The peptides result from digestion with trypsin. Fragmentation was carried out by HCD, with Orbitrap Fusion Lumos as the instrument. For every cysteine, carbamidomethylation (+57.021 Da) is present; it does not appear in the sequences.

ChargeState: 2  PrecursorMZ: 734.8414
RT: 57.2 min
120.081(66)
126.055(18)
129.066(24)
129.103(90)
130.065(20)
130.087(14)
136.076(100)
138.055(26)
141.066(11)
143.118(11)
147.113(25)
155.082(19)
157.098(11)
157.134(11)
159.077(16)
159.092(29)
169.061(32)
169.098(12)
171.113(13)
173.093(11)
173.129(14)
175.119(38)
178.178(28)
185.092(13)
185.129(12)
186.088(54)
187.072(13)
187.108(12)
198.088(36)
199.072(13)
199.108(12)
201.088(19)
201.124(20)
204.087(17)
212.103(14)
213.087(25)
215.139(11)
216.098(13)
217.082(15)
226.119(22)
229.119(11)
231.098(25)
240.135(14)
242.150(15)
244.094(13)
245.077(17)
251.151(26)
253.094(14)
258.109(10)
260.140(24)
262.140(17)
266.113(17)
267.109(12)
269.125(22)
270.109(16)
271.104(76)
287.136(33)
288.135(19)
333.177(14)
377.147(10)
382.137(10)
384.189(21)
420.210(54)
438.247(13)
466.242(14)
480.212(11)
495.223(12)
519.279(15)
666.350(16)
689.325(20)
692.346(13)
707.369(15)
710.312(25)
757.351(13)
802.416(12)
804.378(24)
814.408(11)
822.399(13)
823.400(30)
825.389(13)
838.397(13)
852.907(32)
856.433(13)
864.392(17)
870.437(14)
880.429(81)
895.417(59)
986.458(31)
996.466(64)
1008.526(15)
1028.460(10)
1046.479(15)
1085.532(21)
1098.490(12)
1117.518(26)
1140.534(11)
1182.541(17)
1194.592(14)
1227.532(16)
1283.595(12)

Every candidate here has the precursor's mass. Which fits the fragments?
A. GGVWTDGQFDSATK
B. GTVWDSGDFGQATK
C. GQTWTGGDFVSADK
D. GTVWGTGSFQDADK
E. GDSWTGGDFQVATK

C (GQTWTGGDFVSADK). The b and y ion matches total 1 for A, 3 for B, 13 for C, 4 for D and 1 for E.

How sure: secure, 99%
Annotation:
120.081 → immonium F
129.103 → y1-H2O
130.087 → y1-NH3
147.113 → y1
159.092 → immonium W
169.061 → b2-NH3
186.088 → b2
198.088 → internal TGG-H2O
216.098 → internal TGG
262.140 → y2
269.125 → b3-H2O
270.109 → b3-NH3
287.136 → b3
333.177 → y3
377.147 → internal GGDF
420.210 → y4
519.279 → y5
666.350 → y6
838.397 → y8
895.417 → y9
996.466 → y10
1182.541 → y11
1283.595 → y12